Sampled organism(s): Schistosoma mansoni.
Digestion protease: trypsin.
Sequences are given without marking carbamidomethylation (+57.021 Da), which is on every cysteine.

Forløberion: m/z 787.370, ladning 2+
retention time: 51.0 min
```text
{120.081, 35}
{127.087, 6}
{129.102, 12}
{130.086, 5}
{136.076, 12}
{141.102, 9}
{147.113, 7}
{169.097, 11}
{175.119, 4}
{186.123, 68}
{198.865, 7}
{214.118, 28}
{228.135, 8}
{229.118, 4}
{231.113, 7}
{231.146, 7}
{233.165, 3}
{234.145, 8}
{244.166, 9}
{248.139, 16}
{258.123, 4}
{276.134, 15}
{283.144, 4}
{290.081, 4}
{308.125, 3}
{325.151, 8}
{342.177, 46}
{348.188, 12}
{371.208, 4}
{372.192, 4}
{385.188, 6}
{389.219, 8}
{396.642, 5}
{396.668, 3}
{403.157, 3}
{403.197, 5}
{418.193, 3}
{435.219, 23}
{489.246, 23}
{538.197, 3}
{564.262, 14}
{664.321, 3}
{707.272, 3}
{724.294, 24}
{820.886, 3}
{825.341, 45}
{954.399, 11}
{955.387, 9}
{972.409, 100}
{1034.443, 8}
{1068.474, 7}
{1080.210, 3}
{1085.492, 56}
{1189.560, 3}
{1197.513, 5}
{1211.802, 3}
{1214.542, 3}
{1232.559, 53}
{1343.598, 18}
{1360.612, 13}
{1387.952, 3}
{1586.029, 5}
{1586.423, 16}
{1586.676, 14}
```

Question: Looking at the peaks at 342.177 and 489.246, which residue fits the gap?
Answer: gap=147.069; residue=phenylalanine (F); residue mass=147.068

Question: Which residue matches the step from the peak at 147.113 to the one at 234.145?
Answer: That is a gap of 87.032, so it matches serine (S) (residue mass 87.032).

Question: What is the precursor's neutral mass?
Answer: The neutral mass is 1572.725 Da, from (m/z − 1.00728) × 2.

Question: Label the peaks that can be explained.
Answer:
972.409: y8
186.123: a2
1085.492: y9
1232.559: y10
342.177: b3
825.341: y7
120.081: immonium F
214.118: b2
724.294: y6
489.246: b4
435.219: y4
1343.598: y11-NH3
248.139: internal-QF-CO
276.134: internal-QF
564.262: y5
1360.612: y11
129.102: y1-H2O
348.188: y3
954.399: y8-H2O
955.387: y8-NH3
234.145: y2
389.219: internal-QFI
325.151: b3-NH3
228.135: internal-VQ
147.113: y1
1068.474: y9-NH3
130.086: y1-NH3
290.081: internal-CE
707.272: y6-NH3
1214.542: y10-H2O
418.193: y4-NH3
538.197: internal-FTCE

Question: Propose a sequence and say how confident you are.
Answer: NVQFIFTCESNSK
Confidence in the match: 99%
Not ruled out: -

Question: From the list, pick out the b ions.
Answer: b2, b3 and b4.

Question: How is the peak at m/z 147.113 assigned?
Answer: The ion y1 gives the peak at m/z 147.113; it corresponds to the last residue (K), charge 1+.

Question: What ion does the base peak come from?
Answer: For m/z 972.409, the assignment is y8: the last 8 residues (FTCESNSK), charge 1+.

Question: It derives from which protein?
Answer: TROVE domain-containing protein (A0A5K4F375), residues 1461 to 1473; it is shared, with other genes numbering 2.